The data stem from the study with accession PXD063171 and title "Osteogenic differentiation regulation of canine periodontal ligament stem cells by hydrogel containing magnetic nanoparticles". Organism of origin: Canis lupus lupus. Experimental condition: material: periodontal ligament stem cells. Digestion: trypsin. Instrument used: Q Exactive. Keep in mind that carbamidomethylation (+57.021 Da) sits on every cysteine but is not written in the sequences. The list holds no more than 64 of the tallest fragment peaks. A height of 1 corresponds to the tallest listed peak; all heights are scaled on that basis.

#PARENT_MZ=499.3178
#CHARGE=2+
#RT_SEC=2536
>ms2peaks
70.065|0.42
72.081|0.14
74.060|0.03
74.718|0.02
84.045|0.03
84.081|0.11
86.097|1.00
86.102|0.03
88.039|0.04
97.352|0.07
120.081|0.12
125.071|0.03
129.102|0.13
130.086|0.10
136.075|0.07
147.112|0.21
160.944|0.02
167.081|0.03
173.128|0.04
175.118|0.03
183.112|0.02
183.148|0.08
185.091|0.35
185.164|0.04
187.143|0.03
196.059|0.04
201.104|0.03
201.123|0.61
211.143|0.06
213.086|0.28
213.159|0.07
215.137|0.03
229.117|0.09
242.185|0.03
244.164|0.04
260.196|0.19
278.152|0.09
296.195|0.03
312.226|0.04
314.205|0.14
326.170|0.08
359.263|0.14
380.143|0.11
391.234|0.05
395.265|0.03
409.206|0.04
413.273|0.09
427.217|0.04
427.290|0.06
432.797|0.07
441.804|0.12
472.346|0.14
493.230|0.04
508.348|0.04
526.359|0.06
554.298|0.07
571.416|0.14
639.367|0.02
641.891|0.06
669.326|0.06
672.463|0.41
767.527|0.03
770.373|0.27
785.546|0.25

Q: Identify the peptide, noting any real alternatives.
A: DPLTVLVLK
Match probability: 99%
Alternatives: none in contention

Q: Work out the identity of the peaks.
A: y1 +K at 147.112, y2 +L at 260.196, y3 +V at 359.263, y4 +L at 472.346, y5 +V at 571.416, y6 +T at 672.463, y7 +L at 785.546, y8 2+ +P at 441.804, b2 +DP at 213.086, b3 +L at 326.170, b4 +T at 427.217, b6 +VL at 639.367, y1-H2O at 129.102, y1-NH3 at 130.086, y2-H2O at 242.185, y8-H2O 2+ at 432.797, b4-H2O at 409.206, a1 at 88.039, a2 at 185.091, int. TV-CO at 173.128, int. TV-H2O at 183.112, int. PL-CO at 183.148, int. VL-CO at 185.164, int. LT-CO at 187.143, int. TV at 201.123, int. PL at 211.143, int. VL at 213.159, int. LT at 215.137, int. LTV-H2O at 296.195, int. VLV at 312.226, int. LTV at 314.205, int. TVLV at 413.273, int. LTVL at 427.290, immonium P at 70.065, immonium V at 72.081, immonium T at 74.060, immonium K-NH3 at 84.081, immonium L/I at 86.097

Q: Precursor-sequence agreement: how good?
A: That is an error of -0.9 ppm, since the calculated m/z is 499.3182.

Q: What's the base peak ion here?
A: The ion immonium L/I accounts for m/z 86.097: the immonium ion of leucine or isoleucine.

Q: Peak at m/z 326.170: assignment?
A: The peak at m/z 326.170 is assigned to b3, which represents the first 3 residues (DPL), charge 1+.

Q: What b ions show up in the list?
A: b2, b3, b4 and b6.